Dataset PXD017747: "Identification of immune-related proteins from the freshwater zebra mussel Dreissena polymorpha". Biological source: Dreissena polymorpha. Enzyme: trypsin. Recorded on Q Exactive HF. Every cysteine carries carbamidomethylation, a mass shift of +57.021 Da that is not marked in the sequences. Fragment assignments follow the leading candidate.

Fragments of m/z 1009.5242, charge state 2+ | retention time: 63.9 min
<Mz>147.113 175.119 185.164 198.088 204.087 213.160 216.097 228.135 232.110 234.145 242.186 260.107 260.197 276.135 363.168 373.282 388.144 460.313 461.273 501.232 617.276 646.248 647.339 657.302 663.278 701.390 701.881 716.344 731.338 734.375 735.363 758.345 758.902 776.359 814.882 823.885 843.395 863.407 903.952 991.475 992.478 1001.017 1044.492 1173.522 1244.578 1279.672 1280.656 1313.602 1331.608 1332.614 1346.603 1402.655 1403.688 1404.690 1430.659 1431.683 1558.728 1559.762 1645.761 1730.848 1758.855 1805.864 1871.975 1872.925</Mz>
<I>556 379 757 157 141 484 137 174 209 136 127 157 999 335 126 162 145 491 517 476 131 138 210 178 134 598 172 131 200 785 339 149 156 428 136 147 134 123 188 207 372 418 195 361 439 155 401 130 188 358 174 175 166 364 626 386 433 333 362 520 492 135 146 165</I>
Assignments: y1 (147.113) | y2 (260.197) | y3 (373.282) | y4 (460.313) | y13++ (701.390) | y14++ (758.902) | y17 (1805.864) | b2 (213.160) | b6 (617.276) | b7 (716.344) | b10 (1044.492) | b11 (1173.522) | b12 (1244.578) | b13 (1331.608) | b14 (1430.659) | b15 (1558.728) | b16 (1645.761) | b17 (1758.855) | y2-H2O (242.186) | b13-H2O (1313.602) | b13-H2O++ (657.302) | b16-NH3++ (814.882) | a2 (185.164) | a17 (1730.848) | precursor-NH3++ (1001.017) | int QS-H2O (198.088) | int QS (216.097) | int VQ (228.135)
Shortlist:
- LVSSDDVGRDEASVQSLLK (almost certain, 99%)
Calculated monoisotopic mass: 2017.0328 Da
Precursor mass error: +0.5 ppm
Explained intensity: 51%
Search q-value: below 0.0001
Protein: Uncharacterized protein (DPMN_099619, A0A9D4LGQ5)
Location: 7-25
Protein's organism: Dreissena polymorpha